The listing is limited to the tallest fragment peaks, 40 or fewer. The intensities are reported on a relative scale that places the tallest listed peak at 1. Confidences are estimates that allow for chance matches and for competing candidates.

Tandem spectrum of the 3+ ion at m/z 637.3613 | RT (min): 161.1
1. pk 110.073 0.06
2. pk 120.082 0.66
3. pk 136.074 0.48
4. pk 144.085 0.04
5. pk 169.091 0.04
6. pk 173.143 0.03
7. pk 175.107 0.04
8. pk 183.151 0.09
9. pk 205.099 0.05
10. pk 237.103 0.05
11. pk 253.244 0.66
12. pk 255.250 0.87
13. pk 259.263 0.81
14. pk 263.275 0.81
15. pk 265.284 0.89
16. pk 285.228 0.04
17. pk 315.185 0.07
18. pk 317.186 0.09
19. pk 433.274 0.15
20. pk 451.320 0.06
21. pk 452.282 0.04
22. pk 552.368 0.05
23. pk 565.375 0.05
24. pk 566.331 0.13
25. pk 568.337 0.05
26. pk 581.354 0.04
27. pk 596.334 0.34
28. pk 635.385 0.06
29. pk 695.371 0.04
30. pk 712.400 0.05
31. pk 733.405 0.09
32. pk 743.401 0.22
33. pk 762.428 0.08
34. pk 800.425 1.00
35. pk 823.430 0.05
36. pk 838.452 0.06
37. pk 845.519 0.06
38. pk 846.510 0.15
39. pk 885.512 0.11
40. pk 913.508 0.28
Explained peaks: 635.385 is y5 | 845.519 is y7 +PI | 452.282 is b1 +(tmtpro)-F | 566.331 is b2 +N | 695.371 is b3 +E | 823.430 is b4 +Q | 120.082 is imm. F | 136.074 is imm. Y
Candidate: (tmtpro)-FNEQIEPIYALLR, probability 0.99
Mods: a TMTpro tag on the N-terminus; Theoretical neutral mass: 1909.0634 Da; Error: -0.7 ppm; Intensity explained: 17%; Cleavages seen: 6 of 12; Measured neutral mass: 1909.062 Da; Order not fixed by the main ion series: I5-E6, P7-I8, Y9-R13

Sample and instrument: Material from Cricetulus griseus was analysed. Conditions of this sample: run type: fraction series; strain: CHO-K1 GS; material: cells; extract: tryptic peptides, high pH reversed-phase fraction; fraction: fraction 3. The proteins were cleaved with trypsin. The mass spectrometer was timsTOF Pro.